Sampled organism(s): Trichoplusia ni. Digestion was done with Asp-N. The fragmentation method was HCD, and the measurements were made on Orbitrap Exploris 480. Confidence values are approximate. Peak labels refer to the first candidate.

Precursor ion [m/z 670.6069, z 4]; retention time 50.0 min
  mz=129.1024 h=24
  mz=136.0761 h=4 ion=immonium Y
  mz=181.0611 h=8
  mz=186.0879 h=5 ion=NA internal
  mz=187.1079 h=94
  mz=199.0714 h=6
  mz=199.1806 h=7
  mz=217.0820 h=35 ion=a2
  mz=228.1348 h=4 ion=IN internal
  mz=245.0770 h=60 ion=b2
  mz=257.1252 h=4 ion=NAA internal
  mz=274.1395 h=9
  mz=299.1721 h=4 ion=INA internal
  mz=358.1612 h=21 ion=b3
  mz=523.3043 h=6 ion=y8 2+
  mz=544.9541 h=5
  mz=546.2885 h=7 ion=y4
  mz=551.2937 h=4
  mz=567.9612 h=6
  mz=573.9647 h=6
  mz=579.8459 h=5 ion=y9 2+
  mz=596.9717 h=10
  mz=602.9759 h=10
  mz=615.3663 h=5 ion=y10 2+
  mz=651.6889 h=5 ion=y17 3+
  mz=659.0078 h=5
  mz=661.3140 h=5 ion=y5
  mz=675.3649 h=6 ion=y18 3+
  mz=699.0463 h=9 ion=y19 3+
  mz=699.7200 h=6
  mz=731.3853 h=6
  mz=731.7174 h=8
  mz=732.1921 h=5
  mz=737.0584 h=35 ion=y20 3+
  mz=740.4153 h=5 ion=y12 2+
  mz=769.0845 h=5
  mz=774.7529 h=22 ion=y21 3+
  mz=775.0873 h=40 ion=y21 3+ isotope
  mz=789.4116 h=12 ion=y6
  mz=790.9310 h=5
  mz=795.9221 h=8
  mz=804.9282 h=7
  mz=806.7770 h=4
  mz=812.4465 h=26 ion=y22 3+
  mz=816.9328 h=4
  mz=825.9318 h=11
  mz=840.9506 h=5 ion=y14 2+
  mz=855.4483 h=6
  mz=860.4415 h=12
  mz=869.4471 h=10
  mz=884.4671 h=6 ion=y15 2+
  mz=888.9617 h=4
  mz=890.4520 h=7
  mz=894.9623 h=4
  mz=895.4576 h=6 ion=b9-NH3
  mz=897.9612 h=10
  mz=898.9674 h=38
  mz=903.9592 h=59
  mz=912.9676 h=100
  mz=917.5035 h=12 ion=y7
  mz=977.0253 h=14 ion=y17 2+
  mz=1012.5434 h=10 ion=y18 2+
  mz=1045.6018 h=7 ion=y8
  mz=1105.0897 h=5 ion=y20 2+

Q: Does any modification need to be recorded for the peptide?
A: No modification to report.

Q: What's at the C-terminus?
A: Arginine, R.

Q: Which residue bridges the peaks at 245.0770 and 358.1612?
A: Spacing 113.0842 -> leucine or isoleucine (L/I), residue mass 113.0841.

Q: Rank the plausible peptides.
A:
- DELINAAKGSSNSYAIKKKDELER | 99%

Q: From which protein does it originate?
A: Ribosomal protein S5 (LOC113492600, Q4VM05), residues 190 to 213; the same sequence is also encoded elsewhere (other genes: 1).

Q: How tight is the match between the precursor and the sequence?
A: The error is +4.1 ppm relative to the theoretical m/z of 670.6042.

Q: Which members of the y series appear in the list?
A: y4, y5, y6, y7, y8, y9, y10, y12, y14, y15, y17, y18, y19, y20, y21 and y22.